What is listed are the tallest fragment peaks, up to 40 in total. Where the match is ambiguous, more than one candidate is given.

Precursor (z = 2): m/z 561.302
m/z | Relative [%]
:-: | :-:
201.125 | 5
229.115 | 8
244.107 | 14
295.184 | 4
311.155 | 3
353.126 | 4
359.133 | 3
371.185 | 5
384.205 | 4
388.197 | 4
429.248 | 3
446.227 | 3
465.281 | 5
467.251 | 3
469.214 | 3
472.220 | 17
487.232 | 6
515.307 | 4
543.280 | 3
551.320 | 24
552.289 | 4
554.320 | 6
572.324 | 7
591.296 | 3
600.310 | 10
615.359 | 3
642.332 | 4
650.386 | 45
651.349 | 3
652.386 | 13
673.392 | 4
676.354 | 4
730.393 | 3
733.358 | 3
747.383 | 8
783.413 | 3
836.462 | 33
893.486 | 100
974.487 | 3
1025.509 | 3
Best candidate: DIGWVSGIFK (90%)
Modifications: none; Matched intensity: 65%; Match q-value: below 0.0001; Observed mass: 1120.589 Da; Order not fixed by the main ion series: D1-I2, S6-K10
Annotated peaks: 201.125 a2, 229.115 b2, 244.107 internal-GW, 472.220 b4, 551.320 y5, 552.289 precursor-H2O++, 650.386 y6, 836.462 y7, 893.486 y8

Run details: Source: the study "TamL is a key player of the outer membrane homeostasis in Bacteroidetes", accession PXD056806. Origin (species): Flavobacterium johnsoniae. Digested with trypsin. Instrument used: timsTOF Pro.